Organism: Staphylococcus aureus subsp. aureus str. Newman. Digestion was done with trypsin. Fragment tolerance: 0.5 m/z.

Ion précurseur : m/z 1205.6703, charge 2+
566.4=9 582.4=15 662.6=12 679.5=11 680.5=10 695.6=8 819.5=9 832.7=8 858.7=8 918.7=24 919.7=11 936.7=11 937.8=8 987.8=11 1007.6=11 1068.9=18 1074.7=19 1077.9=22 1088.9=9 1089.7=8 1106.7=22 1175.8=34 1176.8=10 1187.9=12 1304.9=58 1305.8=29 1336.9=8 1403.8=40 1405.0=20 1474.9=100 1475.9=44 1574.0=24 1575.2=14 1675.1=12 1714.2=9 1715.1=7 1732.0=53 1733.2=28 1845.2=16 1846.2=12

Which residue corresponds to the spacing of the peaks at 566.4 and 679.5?
The spacing of 113.1 matches leucine or isoleucine (L/I), whose residue mass is 113.1.

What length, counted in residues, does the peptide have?
It has 23 residues.

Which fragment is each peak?
566.4 = b6 | 582.4 = y5 | 662.6 = b7-NH3 | 679.5 = b7 | 695.6 = y6 | 819.5 = b9-H2O | 858.7 = y7 | 918.7 = b10-H2O | 936.7 = b10 | 937.8 = b10 iso1 | 987.8 = y8 | 1007.6 = b11 | 1068.9 = y20-H2O^2+ | 1074.7 = y9 | 1077.9 = y20^2+ | 1088.9 = b12-H2O | 1106.7 = b12 | 1175.8 = y10 | 1176.8 = y10 iso1 | 1304.9 = y11 | 1305.8 = y11 iso1 | 1336.9 = b14 | 1403.8 = y12 | 1405.0 = y12 iso1 | 1474.9 = y13 | 1475.9 = y13 iso1 | 1574.0 = y14 | 1575.2 = y14 iso1 | 1675.1 = y15 | 1732.0 = y16 | 1733.2 = y16 iso1 | 1845.2 = y17 | 1846.2 = y17 iso1

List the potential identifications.
AGQPVLLGTVAVETSEYISNLLK(+8)
Posterior probability: 0.99

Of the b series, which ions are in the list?
b6, b7, b10, b11, b12 and b14.